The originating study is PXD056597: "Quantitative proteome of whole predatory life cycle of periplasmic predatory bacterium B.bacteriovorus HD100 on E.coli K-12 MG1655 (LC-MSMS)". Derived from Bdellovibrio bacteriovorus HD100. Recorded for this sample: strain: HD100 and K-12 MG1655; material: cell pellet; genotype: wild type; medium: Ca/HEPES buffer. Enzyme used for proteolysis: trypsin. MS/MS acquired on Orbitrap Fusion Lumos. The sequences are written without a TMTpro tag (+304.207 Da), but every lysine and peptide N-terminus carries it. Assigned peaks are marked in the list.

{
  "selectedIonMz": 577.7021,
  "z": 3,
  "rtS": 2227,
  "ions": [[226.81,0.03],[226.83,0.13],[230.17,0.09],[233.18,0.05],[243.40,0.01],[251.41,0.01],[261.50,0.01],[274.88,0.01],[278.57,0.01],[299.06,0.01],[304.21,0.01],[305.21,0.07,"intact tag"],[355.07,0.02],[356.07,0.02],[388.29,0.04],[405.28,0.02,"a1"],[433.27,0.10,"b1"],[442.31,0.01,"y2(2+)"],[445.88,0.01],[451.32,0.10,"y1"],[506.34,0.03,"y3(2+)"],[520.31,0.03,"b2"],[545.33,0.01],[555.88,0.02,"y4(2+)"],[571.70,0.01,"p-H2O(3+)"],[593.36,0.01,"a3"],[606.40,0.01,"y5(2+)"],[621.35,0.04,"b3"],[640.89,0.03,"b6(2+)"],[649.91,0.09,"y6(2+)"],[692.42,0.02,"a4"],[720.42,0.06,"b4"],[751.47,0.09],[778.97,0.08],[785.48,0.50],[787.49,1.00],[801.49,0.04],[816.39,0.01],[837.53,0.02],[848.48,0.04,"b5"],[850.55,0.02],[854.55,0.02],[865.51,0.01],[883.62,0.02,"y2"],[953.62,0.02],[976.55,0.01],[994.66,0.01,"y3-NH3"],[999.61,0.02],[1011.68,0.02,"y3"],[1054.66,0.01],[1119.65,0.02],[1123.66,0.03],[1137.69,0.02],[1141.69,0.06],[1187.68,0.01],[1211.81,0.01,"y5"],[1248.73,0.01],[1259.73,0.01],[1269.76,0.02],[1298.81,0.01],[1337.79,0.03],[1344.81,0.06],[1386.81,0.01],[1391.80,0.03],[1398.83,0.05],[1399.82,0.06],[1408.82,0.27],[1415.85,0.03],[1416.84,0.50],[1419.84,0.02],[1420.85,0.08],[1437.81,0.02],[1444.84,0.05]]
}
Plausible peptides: {"QSTVQKK": "99%"}
Molecular formula: C58[13C]21H138N14[15N]6O21
Calculated monoisotopic mass: 1730.0872 Da
Error: -1.6 ppm
Explained intensity: 17%
Backbone bonds with an ion: 6 of 6
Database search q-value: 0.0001
Source protein: Chromosome partition protein Smc (smc, Q6MNS9)
Residues whose order the peaks leave open: none